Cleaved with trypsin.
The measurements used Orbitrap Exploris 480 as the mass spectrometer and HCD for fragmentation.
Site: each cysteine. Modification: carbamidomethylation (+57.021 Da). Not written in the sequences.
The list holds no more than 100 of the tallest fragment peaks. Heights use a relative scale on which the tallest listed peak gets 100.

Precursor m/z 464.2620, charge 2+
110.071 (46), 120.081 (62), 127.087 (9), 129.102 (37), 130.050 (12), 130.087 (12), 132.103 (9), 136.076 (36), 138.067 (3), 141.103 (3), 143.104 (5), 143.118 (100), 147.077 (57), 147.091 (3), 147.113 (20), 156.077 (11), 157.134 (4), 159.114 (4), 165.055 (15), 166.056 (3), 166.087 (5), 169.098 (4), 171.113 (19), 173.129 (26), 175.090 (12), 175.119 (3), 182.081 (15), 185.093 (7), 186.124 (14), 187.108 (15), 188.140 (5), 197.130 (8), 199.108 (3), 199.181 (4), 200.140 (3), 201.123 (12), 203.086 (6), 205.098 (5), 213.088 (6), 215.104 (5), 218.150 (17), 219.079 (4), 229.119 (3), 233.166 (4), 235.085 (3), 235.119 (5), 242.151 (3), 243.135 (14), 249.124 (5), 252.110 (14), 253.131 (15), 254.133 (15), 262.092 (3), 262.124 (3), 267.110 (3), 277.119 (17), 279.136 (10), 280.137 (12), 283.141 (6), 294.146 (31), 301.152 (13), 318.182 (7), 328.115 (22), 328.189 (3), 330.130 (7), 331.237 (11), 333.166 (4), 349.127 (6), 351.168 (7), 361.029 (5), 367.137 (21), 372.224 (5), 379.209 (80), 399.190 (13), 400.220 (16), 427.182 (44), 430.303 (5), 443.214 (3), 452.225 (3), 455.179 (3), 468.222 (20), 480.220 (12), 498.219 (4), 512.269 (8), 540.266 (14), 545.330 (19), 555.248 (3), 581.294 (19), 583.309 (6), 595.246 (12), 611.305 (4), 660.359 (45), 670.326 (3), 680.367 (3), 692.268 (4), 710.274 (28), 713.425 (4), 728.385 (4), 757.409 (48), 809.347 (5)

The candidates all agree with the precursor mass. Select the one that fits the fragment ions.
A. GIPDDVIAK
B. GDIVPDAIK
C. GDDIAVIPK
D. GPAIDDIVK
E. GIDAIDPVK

It's A: GIPDDVIAK.

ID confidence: 0.99
Matched peaks:
* 143.118 = a2
* 379.209 = y7++
* 757.409 = y7
* 660.359 = y6
* 427.182 = internal PDDV
* 129.102 = y1-H2O
* 328.115 = internal PDD
* 147.113 = y1
* 545.330 = y5
* 171.113 = b2
* 218.150 = y2
* 540.266 = internal PDDVI
* 130.087 = y1-NH3
* 201.123 = y2-NH3
* 331.237 = y3
* 330.130 = internal DDV
* 430.303 = y4
* 498.219 = b5
* 611.305 = internal PDDVIA
* 443.214 = internal DDVI
* 200.140 = y2-H2O
* 328.189 = internal DVI